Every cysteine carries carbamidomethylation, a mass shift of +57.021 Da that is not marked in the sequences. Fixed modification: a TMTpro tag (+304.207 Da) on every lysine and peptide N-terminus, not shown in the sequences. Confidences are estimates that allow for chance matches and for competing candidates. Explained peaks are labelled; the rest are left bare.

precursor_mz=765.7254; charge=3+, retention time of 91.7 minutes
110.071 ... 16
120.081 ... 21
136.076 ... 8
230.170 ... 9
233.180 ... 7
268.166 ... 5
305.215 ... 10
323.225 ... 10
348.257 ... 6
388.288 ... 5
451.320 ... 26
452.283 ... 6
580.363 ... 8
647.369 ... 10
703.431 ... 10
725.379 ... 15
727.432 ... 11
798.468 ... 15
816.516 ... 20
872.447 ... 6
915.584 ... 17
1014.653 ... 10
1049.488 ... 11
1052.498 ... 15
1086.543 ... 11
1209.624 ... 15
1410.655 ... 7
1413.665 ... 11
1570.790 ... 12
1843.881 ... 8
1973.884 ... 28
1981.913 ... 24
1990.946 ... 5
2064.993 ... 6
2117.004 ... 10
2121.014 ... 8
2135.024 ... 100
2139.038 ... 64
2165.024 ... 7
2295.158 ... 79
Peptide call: no peptide assigned
Neutral mass: 2294.154 Da

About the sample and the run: The sample was taken from Rattus norvegicus. The sample: material: hippocampus; time: aged (70 weeks old at start); tmt mix: ethanol gavage and water gavage rats; fraction: 9. Enzyme used for proteolysis: trypsin. Measured on Q Exactive HF.